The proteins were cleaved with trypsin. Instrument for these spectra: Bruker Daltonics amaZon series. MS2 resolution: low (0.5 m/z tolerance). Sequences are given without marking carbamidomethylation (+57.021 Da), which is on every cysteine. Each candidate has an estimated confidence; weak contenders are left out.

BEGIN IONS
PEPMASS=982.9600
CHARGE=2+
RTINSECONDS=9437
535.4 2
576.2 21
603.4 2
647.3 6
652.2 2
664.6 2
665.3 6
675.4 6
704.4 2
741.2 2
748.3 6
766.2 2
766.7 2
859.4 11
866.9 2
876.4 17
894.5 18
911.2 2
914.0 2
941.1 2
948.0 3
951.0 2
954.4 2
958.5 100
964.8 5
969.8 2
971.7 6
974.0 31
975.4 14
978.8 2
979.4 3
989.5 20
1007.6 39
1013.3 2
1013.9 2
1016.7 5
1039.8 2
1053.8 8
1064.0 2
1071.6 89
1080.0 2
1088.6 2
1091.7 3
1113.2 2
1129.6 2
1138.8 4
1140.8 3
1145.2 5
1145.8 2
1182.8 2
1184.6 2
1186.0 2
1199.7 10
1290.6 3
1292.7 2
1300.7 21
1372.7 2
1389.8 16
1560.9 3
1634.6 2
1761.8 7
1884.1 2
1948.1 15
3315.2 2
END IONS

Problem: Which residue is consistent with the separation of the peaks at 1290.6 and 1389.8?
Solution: Peak-to-peak difference 99.2; matches valine (V), residue mass 99.1.

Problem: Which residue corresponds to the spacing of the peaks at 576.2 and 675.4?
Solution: Between the peaks lies a gap of 99.2, matching valine (V), for which the residue mass is 99.1.

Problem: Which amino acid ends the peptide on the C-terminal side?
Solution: The residue is lysine (K).

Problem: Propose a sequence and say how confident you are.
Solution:
  MTGDFLTQLPWVNEEGK, confident, 99%

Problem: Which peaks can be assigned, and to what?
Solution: y5 (576.2); y6 (675.4); y8 (958.5); y9 (1071.6); y10 (1199.7); y11 (1300.7); y13 (1560.9); y15(2+) (866.9); b6 (665.3); b8 (894.5); b9 (1007.6); b11 (1290.6); b12 (1389.8); b15 (1761.8); y10-17 (1182.8); b5-17 (535.4); b6-18 (647.3); b7-18 (748.3); b8-18 (876.4); b9-18 (989.5); b12-17 (1372.7); p-18(2+) (974.0)

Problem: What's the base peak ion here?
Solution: m/z 958.5 represents y8, namely the last 8 residues (PWVNEEGK), charge 1+.

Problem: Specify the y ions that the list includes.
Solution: y5, y6, y8, y9, y10, y11, y13 and y15.

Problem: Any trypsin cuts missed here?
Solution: None.

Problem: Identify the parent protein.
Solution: Phasin domain-containing protein (dnm_047670, A0A975BPJ9), residues 36 to 52.